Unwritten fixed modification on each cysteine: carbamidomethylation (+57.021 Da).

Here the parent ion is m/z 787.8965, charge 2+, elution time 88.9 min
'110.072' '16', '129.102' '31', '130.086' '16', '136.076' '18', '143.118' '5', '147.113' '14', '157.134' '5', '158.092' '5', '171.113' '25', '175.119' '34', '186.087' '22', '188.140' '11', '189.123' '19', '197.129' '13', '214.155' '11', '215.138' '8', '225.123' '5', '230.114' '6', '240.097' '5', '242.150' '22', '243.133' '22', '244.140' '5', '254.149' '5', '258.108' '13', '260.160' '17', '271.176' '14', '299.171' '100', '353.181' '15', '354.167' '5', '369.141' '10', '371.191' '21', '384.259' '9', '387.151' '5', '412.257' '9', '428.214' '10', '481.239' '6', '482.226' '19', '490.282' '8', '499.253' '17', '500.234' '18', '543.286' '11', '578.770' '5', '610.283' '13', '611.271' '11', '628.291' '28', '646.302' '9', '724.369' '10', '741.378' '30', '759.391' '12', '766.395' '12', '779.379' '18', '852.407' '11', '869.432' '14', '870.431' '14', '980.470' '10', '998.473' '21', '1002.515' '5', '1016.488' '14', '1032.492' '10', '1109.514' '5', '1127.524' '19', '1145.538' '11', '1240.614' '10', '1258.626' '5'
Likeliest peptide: SRLGEHEFEALMR [very likely]
Modified residues: none
Precursor mass error: +7.2 ppm
Matched intensity: 13%
Cleavages seen: 6 of 12
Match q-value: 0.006
Source protein: Beta-adducin (Add2, Q9QYB8)
Species: Mus musculus
Observed mass: 1573.778 Da
Order not fixed by the main ion series: S1-R2, L3-E5, H6-E7, F8-E9, L11-M12
Fragment annotation:
110.072  immonium H
158.092  y1-17
175.119  y1
244.140  b2
490.282  y4
543.286  b5
578.770  b10^2
766.395  y6
779.379  p-17^2
1032.492  y8

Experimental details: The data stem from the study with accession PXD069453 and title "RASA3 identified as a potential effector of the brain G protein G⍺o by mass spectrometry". Taxon: Mus musculus. Sample details: material: whole brain lysate immunoprecipitate; treatment: control IgG IP; extract: gel plug in-gel tryptic digest. Digest: trypsin. Measured on Q Exactive Plus.